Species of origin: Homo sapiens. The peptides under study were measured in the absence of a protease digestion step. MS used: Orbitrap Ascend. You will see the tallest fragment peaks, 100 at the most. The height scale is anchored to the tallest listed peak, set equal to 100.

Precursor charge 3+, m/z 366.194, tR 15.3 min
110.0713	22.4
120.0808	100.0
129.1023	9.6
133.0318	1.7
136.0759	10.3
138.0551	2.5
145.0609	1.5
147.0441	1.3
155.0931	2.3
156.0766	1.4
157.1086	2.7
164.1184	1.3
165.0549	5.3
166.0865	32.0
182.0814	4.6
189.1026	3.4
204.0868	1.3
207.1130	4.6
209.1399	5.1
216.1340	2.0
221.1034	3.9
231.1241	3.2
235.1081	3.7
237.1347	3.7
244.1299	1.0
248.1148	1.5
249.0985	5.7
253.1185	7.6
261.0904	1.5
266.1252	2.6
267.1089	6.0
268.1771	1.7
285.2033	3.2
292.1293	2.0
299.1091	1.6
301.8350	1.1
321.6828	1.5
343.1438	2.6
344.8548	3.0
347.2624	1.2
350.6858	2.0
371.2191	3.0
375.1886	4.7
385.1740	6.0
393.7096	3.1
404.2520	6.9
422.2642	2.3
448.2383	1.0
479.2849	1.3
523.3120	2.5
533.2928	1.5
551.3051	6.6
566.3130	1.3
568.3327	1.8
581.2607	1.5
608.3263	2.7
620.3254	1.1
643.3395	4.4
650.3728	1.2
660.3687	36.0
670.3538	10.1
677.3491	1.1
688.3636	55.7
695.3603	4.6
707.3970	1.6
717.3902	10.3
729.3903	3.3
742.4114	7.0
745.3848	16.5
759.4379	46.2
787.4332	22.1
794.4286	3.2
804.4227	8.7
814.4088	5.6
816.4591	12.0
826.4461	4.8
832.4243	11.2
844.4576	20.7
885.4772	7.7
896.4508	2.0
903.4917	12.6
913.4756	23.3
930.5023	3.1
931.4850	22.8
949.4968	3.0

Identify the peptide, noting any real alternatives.
RKHEHVGSF - 99%

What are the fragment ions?
120.0808 -> Imm-F, 688.3636 -> b5, 759.4379 -> a6, 660.3687 -> a5, 166.0865 -> y1, 913.4756 -> b8-H2O, 931.4850 -> b8, 110.0713 -> Imm-H, 787.4332 -> b6, 844.4576 -> b7, 903.4917 -> a8, 816.4591 -> a7, 670.3538 -> b5-H2O, 253.1185 -> y2, 404.2520 -> b3-H2O, 551.3051 -> b4, 267.1089 -> int HE, 249.0985 -> int HE-H2O, 209.1399 -> int HV-CO, 826.4461 -> b7-H2O, 237.1347 -> int HV, 235.1081 -> y2-H2O, 285.2033 -> b2, 523.3120 -> a4, 422.2642 -> b3, 292.1293 -> y3-H2O, 268.1771 -> b2-NH3, 533.2928 -> b4-H2O, 145.0609 -> int GS, 244.1299 -> int VGS